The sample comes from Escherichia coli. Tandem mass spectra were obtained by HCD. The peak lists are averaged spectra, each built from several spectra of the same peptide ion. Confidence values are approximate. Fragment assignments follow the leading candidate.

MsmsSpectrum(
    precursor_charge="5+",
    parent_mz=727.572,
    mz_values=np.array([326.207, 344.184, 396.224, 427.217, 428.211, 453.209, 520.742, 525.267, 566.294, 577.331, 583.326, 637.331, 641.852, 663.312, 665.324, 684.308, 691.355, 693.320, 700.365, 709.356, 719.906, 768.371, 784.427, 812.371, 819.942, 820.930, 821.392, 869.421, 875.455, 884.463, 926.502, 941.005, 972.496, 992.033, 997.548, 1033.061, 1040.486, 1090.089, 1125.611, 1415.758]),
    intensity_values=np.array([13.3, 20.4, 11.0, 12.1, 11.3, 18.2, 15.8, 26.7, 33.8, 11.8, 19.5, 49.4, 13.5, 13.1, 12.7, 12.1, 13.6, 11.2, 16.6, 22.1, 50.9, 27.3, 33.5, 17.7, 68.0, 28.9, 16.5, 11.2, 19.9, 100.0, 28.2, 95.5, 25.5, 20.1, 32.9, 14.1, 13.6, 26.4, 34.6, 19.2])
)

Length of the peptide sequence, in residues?
Number of residues: 34.

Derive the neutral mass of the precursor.
In daltons, 3632.824, from (m/z − 1.00728) × 5.

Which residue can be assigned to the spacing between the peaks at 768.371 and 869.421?
For a gap of 101.050, the match is threonine (T), with residue mass 101.048.

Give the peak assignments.
577.331: y10^2, 641.852: y11^2, 719.906: y13^2, 784.427: y14^2, 819.942: y15^2, 884.463: y16^2, 941.005: y17^2, 997.548: y18^2, 1033.061: y19^2, 1090.089: y20^2, 1125.611: y21^2, 453.209: b4, 566.294: b5, 637.331: b6, 768.371: b7, 869.421: b8, 1040.486: b10, 520.742: b10^2, 875.455: y16-18^2, 684.308: b13-17^2, 812.371: b16-17^2

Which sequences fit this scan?
HTDVIAMTNGMNVANALLEAEGVELLMTGGHLRR
Confidence: firm, 99%